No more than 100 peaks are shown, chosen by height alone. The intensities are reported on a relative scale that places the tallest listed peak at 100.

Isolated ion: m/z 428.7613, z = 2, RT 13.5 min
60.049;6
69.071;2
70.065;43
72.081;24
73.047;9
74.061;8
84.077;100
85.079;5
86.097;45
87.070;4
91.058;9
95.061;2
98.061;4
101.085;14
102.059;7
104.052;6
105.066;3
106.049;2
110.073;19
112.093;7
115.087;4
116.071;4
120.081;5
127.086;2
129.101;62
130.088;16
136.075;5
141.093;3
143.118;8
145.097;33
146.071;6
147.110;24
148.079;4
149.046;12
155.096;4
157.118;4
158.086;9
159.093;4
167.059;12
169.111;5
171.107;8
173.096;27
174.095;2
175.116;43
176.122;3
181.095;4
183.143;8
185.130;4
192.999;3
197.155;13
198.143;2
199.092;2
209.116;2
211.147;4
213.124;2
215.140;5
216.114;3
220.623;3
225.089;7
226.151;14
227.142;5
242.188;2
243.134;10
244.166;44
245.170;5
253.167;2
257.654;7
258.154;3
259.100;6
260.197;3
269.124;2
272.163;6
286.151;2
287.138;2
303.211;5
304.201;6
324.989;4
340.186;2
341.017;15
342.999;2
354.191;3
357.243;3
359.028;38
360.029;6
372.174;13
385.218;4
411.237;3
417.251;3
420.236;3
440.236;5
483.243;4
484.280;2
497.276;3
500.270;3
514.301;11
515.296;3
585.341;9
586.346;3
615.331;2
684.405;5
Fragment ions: 147.11 [y1] | 244.17 [y2] | 357.24 [y3] | 615.33 [y5] | 242.19 [b2] | 500.27 [b4] | 129.10 [y1-H2O] | 130.09 [y1-NH3] | 227.14 [y2-NH3] | 483.24 [b4-NH3] | 340.19 [int(EIP)] | 372.17 [int(LEE)] | 70.07 [immonium P] | 86.10 [immonium L/I] | 245.17 [y2 isotope]
Rank 1: KLEEIPK (good)
Error: +1.7 ppm; Share of listed intensity explained: 28%; Cleavages seen: 4 of 6; Protein's organism: Mus musculus; Order not fixed by the main ion series: K1-L2

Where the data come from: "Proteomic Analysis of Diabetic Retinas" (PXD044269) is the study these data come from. This one is from Mus musculus. Sample details: strain: C57BL/6J; material: retina; extract: global proteome (no glycan enrichment). Enzyme used for proteolysis: trypsin. Instrument used: LTQ Orbitrap Velos.